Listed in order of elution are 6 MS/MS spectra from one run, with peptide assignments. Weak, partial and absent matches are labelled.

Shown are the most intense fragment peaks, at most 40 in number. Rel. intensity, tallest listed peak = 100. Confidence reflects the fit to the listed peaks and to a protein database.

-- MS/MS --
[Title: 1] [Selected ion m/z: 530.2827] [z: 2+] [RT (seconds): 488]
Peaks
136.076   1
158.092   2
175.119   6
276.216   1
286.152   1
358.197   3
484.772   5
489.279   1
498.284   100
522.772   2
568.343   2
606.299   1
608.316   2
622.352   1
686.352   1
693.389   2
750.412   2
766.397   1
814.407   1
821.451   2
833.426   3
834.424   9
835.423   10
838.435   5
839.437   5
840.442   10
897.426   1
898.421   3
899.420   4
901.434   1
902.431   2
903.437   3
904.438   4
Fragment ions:
y1+ 175.119
y6+ 608.316
b3+ 686.352
b5+ 814.407
y1-NH3+ 158.092
y3-NH3+ 286.152
b3-CH4SO+ 622.352
b4-CH4SO+ 693.389
b5-CH4SO+ 750.412
b6-CH4SO+ 821.451
prec-CH4SO++ 498.284
immonium Y 136.076
First choice: (tmtpro)-M(ox)AYAGAR (0.80); none of these (0.20)

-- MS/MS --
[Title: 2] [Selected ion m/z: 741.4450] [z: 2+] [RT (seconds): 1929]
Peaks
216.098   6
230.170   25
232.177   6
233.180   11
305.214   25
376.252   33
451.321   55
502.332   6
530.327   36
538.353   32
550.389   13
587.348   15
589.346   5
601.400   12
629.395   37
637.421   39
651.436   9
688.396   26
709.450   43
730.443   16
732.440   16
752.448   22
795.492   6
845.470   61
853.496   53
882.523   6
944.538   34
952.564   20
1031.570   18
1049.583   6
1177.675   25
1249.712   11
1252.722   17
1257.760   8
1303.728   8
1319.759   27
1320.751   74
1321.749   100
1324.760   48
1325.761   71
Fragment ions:
y1+ 451.321
y2+ 538.353
y3+ 637.421
y4+ 752.448
y5+ 853.496
y6+ 952.564
b2+ 530.327
b3+ 629.395
b4+ 730.443
b5+ 845.470
b6+ 944.538
b7+ 1031.570
a2+ 502.332
a3+ 601.400
prec-H2O++ 732.440
intact tag 305.214
First choice: (tmtpro)-PQVTDVSK(tmtpro) (0.99)
Modifications: a TMTpro tag on the N-terminus and a TMTpro tag on K8; Calculated monoisotopic mass: 1480.8746 Da; Share of listed intensity explained: 45%; Bond coverage: 6 of 7

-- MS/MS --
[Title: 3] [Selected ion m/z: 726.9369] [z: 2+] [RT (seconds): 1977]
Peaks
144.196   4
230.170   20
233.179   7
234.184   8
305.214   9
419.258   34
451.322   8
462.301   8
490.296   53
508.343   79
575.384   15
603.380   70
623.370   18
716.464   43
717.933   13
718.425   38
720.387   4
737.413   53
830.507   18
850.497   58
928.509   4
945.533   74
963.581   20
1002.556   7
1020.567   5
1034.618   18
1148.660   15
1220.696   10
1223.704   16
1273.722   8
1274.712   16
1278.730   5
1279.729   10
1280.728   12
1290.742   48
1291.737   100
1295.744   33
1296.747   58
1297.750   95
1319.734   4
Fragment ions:
y1+ 451.322
y2+ 508.343
y3+ 623.370
y4+ 737.413
y5+ 850.497
y6+ 963.581
y7+ 1034.618
b1+ 419.258
b2+ 490.296
b3+ 603.380
b4+ 716.464
b5+ 830.507
b6+ 945.533
b7+ 1002.556
y4-NH3+ 720.387
b6-NH3+ 928.509
a2+ 462.301
a3+ 575.384
prec-H2O++ 717.933
prec-NH3++ 718.425
intact tag 305.214
First choice: (tmtpro)-NAIINDGK(tmtpro) (0.99)
Modifications: a TMTpro tag on the N-terminus and a TMTpro tag on K8; Calculated monoisotopic mass: 1451.8593 Da; Share of listed intensity explained: 58%; Bond coverage: 7 of 7

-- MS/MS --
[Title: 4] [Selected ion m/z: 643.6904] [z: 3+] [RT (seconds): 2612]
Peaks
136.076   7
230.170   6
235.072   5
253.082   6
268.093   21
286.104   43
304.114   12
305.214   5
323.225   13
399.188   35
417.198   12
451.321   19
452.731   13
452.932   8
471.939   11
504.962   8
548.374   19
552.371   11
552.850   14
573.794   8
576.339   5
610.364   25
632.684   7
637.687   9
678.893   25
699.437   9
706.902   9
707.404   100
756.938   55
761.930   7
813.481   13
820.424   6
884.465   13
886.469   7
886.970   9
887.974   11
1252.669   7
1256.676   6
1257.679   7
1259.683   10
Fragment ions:
y1+ 451.321
y2+ 548.374
b5++ 452.731
b7++ 573.794
prec-NH3+++ 637.687
immonium Y 136.076
intact tag 305.214
First choice: (tmtpro)-SM(ox)HLDIEYAPK(tmtpro) with an M+1 precursor (0.35); none of these (0.65)

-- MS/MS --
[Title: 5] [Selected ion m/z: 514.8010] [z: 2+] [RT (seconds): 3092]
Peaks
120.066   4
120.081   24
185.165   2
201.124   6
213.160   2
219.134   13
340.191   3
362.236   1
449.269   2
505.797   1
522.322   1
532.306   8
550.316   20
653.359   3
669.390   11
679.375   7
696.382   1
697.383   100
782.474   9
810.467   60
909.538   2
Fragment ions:
y1+ 120.066
y2+ 219.134
b1+ 362.236
b4+ 697.383
b5+ 810.467
b6+ 909.538
y2-H2O+ 201.124
b4-H2O+ 679.375
a4+ 669.390
a5+ 782.474
prec-H2O++ 505.797
int. LV-CO 185.165
int. LV 213.160
First choice: (tmtpro)-GAYTLVT (0.95)
Modifications: a TMTpro tag on the N-terminus; Calculated monoisotopic mass: 1027.5875 Da; Share of listed intensity explained: 78%; Bond coverage: 4 of 6

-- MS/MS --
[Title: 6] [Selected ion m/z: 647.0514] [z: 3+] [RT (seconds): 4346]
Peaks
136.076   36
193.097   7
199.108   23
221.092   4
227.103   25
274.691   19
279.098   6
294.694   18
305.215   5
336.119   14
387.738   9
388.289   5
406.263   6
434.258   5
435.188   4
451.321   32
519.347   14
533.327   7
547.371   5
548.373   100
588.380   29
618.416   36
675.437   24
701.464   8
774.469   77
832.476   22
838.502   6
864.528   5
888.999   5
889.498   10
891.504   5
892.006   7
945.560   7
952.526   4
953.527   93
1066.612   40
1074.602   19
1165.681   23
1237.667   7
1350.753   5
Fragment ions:
y1+ 451.321
y2+ 548.373
y2++ 274.691
y4+ 774.469
y4++ 387.738
b1+ 406.263
b2+ 519.347
b3+ 618.416
b4+ 675.437
b5+ 838.502
b6+ 953.527
b7+ 1066.612
b8+ 1165.681
int. GY-CO 193.097
int. PE-CO 199.108
int. GY 221.092
int. PE 227.103
int. YD 279.098
int. GYD 336.119
int. VGYD 435.188
immonium Y 136.076
intact tag 305.215
First choice: (tmtpro)-TLVGYDLVPEPK(tmtpro) (0.99)
Modifications: a TMTpro tag on the N-terminus and a TMTpro tag on K12; Calculated monoisotopic mass: 1938.1323 Da; Share of listed intensity explained: 78%; Bond coverage: 10 of 11

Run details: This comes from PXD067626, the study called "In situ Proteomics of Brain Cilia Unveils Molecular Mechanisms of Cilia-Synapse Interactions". Material from Mus musculus was analysed. Sample conditions: extract: streptavidin-enriched biotinylated proteins; fraction: fraction 6. Digestion: trypsin. Dissociation method: HCD.